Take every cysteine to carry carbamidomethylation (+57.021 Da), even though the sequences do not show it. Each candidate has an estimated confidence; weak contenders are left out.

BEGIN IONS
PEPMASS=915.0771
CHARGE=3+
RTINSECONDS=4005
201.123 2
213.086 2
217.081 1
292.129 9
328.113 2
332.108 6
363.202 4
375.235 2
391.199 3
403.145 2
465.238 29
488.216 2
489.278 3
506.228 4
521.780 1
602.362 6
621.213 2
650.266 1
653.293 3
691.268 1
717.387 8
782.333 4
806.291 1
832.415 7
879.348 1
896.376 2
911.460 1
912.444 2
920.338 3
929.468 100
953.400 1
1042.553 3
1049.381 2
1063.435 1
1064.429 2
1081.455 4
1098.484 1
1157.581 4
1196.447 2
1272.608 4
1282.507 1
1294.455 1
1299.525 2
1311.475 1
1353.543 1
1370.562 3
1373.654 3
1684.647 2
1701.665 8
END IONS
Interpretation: AGYVDFENGQW[+31.9898]ATDDIPDDLNSIR
ID confidence: probable, 90%
PTMs: dioxidation on W11; Elemental formula: C118H171N31O45; Bond coverage: 19 of 23; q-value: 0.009; Source protein: Double-stranded RNA-specific adenosine deaminase (ADAR, P55265); Taxon: Homo sapiens; Residues whose order the peaks leave open: A1-Y3, S22-R24
Peaks accounted for: 201.123 internal-SI | 213.086 internal-PD | 217.081 internal-TD | 292.129 b3 | 328.113 internal-PDD | 332.108 internal-TDD | 363.202 a4 | 375.235 y3 | 391.199 b4 | 403.145 internal-ATDD | 465.238 y8^2+ | 488.216 b5-H2O | 489.278 y4 | 506.228 b5 | 521.780 y9^2+ | 602.362 y5 | 653.293 b6 | 717.387 y6 | 782.333 b7 | 832.415 y7 | 879.348 b8-NH3 | 896.376 b8 | 911.460 y8-H2O | 912.444 y8-NH3 | 929.468 y8 | 953.400 b9 | 1042.553 y9 | 1064.429 b10-NH3 | 1081.455 b10 | 1157.581 y10 | 1272.608 y11 | 1282.507 b11-NH3 | 1299.525 b11 | 1353.543 b12-NH3 | 1370.562 b12 | 1373.654 y12 | 1684.647 b15-NH3 | 1701.665 b15

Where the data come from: The sample was taken from Homo sapiens. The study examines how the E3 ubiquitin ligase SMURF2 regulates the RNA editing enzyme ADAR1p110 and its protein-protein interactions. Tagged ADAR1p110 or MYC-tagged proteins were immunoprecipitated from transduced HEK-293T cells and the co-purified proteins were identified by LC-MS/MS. Transduced HEK-293T cells lysed in 1% NP-40; anti-FLAG or anti-MYC immunoprecipitation, urea wash and 8 M urea elution; LC-MS/MS on Q Exactive, searched as human isoforms database. Recorded for this sample: strain: HEK-293T; material: cells. Digestion was done with trypsin. Instrument and fragmentation method: Q Exactive, HCD.